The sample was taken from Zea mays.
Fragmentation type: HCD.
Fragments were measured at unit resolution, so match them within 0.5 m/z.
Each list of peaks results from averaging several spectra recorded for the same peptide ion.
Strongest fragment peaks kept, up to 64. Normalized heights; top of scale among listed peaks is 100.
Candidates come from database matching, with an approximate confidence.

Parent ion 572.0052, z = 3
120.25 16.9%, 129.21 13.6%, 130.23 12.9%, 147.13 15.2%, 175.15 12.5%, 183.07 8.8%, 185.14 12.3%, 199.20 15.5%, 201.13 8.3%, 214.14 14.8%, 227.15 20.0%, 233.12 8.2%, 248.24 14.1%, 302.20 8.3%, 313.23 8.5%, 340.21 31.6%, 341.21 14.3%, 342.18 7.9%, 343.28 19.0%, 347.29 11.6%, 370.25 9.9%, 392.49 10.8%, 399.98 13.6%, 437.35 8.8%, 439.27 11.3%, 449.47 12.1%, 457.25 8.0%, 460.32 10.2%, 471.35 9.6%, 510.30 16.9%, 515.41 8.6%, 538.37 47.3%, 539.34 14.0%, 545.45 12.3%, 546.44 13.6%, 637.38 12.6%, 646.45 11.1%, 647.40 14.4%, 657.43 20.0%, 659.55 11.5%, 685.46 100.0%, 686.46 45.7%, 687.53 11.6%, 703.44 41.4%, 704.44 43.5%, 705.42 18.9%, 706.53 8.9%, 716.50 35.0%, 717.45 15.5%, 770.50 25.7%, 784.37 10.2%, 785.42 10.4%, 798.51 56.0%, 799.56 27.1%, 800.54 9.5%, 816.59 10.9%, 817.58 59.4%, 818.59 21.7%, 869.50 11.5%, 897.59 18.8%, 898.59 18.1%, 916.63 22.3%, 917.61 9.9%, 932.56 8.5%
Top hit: RAPGGVFIVTGAQLVTK
Confidence in the match: very high
Runners-up: none in contention
Modified residues: none; Molecular formula: C78H132N22O21; Share of listed intensity explained: 55%; Bonds covered: 11 of 16
Assignments: 120.25 (imm. F) | 129.21 (a1) | 147.13 (y1) | 248.24 (y2) | 343.28 (b7^2) | 347.29 (y3) | 399.98 (b8^2) | 439.27 (b5) | 449.47 (b9^2) | 460.32 (y4) | 515.41 (y10^2) | 538.37 (b6) | 539.34 (b6 M+1) | 657.43 (a7) | 659.55 (y6) | 685.46 (b7) | 686.46 (b7 M+1) | 716.50 (y7) | 717.45 (y7 M+1) | 798.51 (b8) | 799.56 (b8 M+1) | 817.58 (y8) | 818.59 (y8 M+1) | 897.59 (b9) | 916.63 (y9) | 917.61 (y9 M+1)